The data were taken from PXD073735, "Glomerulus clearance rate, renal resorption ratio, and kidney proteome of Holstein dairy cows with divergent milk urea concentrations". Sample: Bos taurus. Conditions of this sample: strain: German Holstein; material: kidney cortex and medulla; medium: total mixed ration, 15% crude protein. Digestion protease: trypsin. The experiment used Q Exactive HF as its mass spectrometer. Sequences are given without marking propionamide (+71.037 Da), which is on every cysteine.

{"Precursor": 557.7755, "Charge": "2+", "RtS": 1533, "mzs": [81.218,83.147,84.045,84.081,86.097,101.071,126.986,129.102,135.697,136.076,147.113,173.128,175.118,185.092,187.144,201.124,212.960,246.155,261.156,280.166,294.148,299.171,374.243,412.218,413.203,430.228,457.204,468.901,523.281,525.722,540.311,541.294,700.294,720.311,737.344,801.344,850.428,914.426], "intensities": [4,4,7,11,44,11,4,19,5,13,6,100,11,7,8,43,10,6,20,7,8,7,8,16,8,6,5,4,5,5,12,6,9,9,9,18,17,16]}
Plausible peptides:
* TVITNEYM[Oxidation]K | very strong, 99%
PTMs: oxidation on M8; Molecular formula: C48H79N11O17S; Error: -1.0 ppm; Bond coverage: 5 of 8; Protein: Phosphatidylinositol transfer protein alpha isoform (PITPNA, Q2HJ54); Taxon: Bos taurus; Order taken from the database: T1-V2, N5-Y7
Fragment annotation:
* 84.045 = imm(E-H2O)
* 84.081 = imm(K-NH3)
* 86.097 = imm(L/I)
* 129.102 = y1-H2O
* 136.076 = imm(Y)
* 147.113 = y1
* 173.128 = a2
* 201.124 = b2
* 294.148 = y2
* 700.294 = y5
* 737.344 = y6-CH4SO
* 801.344 = y6
* 850.428 = y7-CH4SO
* 914.426 = y7